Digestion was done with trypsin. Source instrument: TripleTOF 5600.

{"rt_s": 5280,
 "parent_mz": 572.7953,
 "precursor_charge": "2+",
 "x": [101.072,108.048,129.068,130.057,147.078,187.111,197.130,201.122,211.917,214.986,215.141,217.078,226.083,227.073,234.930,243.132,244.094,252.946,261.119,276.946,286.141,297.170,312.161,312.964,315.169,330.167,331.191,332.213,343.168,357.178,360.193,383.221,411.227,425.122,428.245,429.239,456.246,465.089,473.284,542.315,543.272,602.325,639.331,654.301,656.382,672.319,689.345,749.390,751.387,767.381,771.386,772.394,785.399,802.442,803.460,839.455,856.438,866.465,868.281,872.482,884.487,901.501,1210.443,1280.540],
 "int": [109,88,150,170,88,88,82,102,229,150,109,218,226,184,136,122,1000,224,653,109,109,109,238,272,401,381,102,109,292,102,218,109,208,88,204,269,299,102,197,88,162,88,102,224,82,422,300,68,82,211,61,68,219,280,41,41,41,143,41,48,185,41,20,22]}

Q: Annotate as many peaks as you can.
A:
* 147.078 = y_1+
* 261.119 = y_2+
* 360.193 = y_3+
* 602.325 = y_5+
* 689.345 = y_6+
* 802.442 = y_7+
* 901.501 = y_8+
* 244.094 = b_3+
* 343.168 = b_4+
* 456.246 = b_5+
* 543.272 = b_6+
* 672.319 = b_7+
* 785.399 = b_8+
* 884.487 = b_9+
* 226.083 = b_3-H2O+
* 654.301 = b_7-H2O+
* 767.381 = b_8-H2O+
* 866.465 = b_9-H2O+
* 101.072 = a_2+
* 315.169 = a_4+
* 201.122 = internal-LS
* 286.141 = internal-ADV
* 330.167 = internal-LSE
* 429.239 = internal-VLSE

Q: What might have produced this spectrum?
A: GADVLSELVNQ
Posterior probability: 99%

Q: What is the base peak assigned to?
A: The signal at m/z 244.094 is annotated b_3+: the first 3 residues (GAD), charge 1+.